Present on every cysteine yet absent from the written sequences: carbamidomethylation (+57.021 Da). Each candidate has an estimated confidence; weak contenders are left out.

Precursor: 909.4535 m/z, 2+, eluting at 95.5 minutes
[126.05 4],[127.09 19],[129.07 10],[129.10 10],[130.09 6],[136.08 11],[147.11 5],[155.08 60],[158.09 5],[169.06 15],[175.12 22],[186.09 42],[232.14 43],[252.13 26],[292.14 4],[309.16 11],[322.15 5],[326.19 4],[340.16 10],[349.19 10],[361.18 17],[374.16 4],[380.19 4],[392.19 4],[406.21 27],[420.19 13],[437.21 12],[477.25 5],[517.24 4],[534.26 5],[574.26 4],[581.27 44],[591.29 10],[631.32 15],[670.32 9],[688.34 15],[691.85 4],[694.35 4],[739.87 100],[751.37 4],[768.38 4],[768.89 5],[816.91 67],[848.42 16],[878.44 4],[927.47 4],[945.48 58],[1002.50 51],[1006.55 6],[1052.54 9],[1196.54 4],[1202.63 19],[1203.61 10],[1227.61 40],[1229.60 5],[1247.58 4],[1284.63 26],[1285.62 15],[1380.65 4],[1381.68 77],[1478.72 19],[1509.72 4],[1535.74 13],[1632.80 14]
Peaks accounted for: 175.12 -> y1 | 232.14 -> y2 | 361.18 -> y3 | 581.27 -> y5 | 694.35 -> y6 | 751.37 -> y7 | 848.42 -> y8 | 945.48 -> y9 | 1002.50 -> y10 | 1227.61 -> y12 | 1284.63 -> y13 | 1381.68 -> y14 | 1478.72 -> y15 | 739.87 -> y15²⁺ | 1535.74 -> y16 | 768.38 -> y16²⁺ | 1632.80 -> y17 | 816.91 -> y17²⁺ | 186.09 -> b2 | 340.16 -> b4 | 437.21 -> b5 | 534.26 -> b6 | 591.29 -> b7 | 688.34 -> b8 | 927.47 -> y9-H2O | 169.06 -> b2-NH3 | 322.15 -> b4-H2O | 420.19 -> b5-NH3 | 517.24 -> b6-NH3 | 574.26 -> b7-NH3 | 670.32 -> b8-H2O | 158.09 -> a2 | 127.09 -> internal PG-CO | 155.08 -> internal PG | 252.13 -> internal PGP | 309.16 -> internal GPPG | 349.19 -> internal PGPP | 380.19 -> internal QPGP | 477.25 -> internal PPGPQ | 136.08 -> imm Y | 768.89 -> y16²⁺ M+1
Top candidate: GQPGPPGPQGPPGIGYEGR
P(correct): 99%
Chemical formula: C80H120N24O25 | Share of listed intensity explained: 84% | Bonds covered: 16 of 18 | Protein match: Collagen alpha-1(XVIII) chain (COL18A1, P39060) | Organism: Homo sapiens | Precursor neutral mass: 1816.892 Da | Stretches of unproven order: G1-Q2, G15-Y16

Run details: The sample derives from Homo sapiens. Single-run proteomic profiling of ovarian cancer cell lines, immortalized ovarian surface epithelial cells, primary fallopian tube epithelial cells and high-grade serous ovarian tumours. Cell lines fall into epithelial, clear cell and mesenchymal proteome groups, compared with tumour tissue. Sample conditions: material: cell line; strain: COV318. For digestion, trypsin was used. Precursor fragmentation: HCD.